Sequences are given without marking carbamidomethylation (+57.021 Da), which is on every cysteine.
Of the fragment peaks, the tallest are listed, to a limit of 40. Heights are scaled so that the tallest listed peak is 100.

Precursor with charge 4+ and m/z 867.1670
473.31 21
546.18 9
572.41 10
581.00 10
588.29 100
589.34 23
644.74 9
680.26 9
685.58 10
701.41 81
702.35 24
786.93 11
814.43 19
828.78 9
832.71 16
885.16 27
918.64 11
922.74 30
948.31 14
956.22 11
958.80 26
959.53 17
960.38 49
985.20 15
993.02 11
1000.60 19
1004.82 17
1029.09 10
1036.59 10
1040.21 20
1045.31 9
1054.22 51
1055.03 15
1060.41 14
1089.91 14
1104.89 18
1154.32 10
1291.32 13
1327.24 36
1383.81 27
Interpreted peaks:
* 473.31 = y4
* 814.43 = y7 +LID
* 1000.60 = y9 +DA
* 581.00 = y10++ +C
* 1040.21 = y18++
* 1104.89 = y19++ +E
* 1154.32 = y20++ +V
* 1004.82 = b17++
* 1054.22 = b18++ +V
* 1291.32 = b22++
* 588.29 = y5 or b5
* 701.41 = y6 or b6
Best match: TMVQQIQENSVEFEACLVAQCDALIDALNR
Probability: 90%
Alternatives: none
Modifications: only the fixed ones
Elemental formula: C145H237N41O51S3
Monoisotopic mass: 3464.6374 Da
Explained intensity: 45%
Bond coverage: 10 of 29
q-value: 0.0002
Residues whose order the peaks leave open: T1-S10, F13-L17, A19-Q20, L24-D26, A27-R30

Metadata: Species listed for the study: Mus musculus and Rattus norvegicus. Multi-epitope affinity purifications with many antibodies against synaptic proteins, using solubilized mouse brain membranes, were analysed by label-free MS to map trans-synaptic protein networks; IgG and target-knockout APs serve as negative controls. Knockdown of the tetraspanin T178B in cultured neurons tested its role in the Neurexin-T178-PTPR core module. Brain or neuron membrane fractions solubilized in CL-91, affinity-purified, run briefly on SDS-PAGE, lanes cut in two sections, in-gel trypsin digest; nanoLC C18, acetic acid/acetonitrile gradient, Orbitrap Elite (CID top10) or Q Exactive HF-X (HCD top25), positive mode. Sample details: material: brain membrane fraction; treatment: affinity purification with anti-GBRG2; method: Orbitrap Elite, CID top10. The sample was digested using trypsin. Fragments were measured at unit resolution, so match them within 0.5 m/z.